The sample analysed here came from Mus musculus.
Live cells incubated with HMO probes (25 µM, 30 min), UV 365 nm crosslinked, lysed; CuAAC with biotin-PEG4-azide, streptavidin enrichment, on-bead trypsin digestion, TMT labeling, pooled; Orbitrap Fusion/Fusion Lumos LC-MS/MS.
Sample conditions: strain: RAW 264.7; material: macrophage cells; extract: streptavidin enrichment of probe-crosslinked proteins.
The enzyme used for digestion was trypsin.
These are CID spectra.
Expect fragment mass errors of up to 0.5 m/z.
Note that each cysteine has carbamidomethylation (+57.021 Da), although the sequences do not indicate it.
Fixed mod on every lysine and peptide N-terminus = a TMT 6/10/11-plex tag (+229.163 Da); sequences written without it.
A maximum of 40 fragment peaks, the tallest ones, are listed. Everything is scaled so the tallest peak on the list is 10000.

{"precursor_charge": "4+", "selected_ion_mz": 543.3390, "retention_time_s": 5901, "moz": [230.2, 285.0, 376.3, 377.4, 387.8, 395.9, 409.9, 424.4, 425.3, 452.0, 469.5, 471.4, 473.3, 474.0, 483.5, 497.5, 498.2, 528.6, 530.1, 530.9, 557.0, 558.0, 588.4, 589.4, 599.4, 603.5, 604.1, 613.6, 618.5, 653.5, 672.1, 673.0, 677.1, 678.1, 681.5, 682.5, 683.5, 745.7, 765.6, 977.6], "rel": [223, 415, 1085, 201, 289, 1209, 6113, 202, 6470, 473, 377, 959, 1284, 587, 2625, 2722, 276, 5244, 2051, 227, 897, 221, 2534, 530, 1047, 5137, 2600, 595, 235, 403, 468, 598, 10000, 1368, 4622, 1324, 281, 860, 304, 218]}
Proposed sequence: AGLPLHFFIKPDK
Conf.: near certain, 99%
Calculated mass: 2169.3283 Da
Share of listed intensity explained: 75%
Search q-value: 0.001
Species: Mus musculus
Precursor neutral mass: 2169.327 Da
Residues the ladder does not order: A1-L3, P4-L5, P11-D12
Assignments:
376.3 y1
377.4 y1 M+1
409.9 b6^2
471.4 b3
473.3 y2-18 or y4^2
483.5 b7^2
497.5 y8^3
528.6 b10^3
530.1 y5^2
557.0 b8^2
588.4 y3
589.4 y3 M+1
599.4 b12^3 or y11-18^3
603.5 y6^2
613.6 b9^2
653.5 a5
677.1 y7^2
681.5 b5
682.5 b5 M+1
745.7 y8^2